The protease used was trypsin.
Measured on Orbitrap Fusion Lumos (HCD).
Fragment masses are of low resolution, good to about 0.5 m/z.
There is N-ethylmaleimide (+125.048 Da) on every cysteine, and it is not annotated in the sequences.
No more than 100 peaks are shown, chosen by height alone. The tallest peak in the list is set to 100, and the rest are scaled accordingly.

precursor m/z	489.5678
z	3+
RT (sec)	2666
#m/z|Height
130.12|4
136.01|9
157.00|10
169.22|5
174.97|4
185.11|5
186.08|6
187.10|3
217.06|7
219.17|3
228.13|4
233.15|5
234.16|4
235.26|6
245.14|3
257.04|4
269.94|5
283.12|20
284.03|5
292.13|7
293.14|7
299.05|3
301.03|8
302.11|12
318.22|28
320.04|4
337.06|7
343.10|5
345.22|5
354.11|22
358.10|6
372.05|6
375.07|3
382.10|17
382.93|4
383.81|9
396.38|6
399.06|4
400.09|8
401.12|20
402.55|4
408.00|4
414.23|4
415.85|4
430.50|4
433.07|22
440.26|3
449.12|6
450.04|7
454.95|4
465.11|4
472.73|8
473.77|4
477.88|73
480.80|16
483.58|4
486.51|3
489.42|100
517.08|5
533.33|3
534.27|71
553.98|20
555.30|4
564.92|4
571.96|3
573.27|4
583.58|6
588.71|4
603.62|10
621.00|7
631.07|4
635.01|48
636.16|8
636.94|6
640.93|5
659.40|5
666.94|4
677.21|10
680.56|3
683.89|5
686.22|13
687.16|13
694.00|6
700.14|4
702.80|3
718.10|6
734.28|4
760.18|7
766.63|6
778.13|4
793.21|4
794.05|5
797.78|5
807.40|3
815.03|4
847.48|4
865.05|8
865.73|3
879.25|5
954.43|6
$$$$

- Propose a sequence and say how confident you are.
  * EGNVLGMMPHPER, probability 99%

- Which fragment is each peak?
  [(174.97, "y1"), (401.12, "y3"), (635.01, "y5"), (318.22, "y5^2"), (383.81, "y6^2"), (954.43, "y8"), (477.88, "y8^2"), (534.27, "y9^2"), (583.58, "y10^2"), (301.03, "b3"), (400.09, "b4"), (157.00, "y1-H2O"), (283.12, "b3-H2O"), (382.10, "b4-H2O"), (382.93, "b4-H2O M+1"), (636.16, "y5 M+1")]

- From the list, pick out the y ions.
  y1, y3, y5, y6, y8, y9 and y10.